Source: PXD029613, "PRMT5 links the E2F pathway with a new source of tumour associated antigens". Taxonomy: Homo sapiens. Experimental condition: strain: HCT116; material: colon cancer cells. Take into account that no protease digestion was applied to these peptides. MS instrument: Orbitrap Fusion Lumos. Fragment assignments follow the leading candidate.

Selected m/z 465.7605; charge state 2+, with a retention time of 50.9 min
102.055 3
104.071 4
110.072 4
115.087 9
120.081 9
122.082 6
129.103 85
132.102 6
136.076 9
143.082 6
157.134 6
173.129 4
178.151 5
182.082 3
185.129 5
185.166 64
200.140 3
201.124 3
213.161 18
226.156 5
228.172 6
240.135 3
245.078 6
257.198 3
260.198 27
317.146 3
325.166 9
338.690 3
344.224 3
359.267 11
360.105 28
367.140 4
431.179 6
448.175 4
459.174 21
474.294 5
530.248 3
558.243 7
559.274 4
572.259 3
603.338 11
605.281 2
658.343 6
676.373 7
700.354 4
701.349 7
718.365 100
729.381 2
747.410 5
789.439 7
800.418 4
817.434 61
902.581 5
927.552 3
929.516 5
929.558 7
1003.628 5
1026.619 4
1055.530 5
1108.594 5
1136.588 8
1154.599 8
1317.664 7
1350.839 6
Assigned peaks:
* 102.055 = E immonium
* 132.102 = y1
* 185.166 = a2
* 213.161 = b2
* 228.172 = VK internal
* 245.078 = DE internal
* 260.198 = y2
* 359.267 = y3
* 360.105 = DED internal
* 459.174 = VDED internal
* 474.294 = y4
* 572.259 = b5
* 603.338 = y5
* 700.354 = y6-H2O
* 718.365 = y6
* 817.434 = y7
Top candidate: IVDEDVKL
Estimated probability: 99%
Other contenders: none found
PTMs: none; Chemical formula: C41H71N9O15; Calculated monoisotopic mass: 929.5070 Da; Mass error: -0.6 ppm; Matched intensity: 53%; Cleavages seen: 7 of 7; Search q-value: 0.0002; Source protein: Myb-related protein B (MYBL2, P10244); Protein positions: 590-597; Protein's organism: Homo sapiens; Precursor neutral mass: 929.506 Da; Stretches of unproven order: none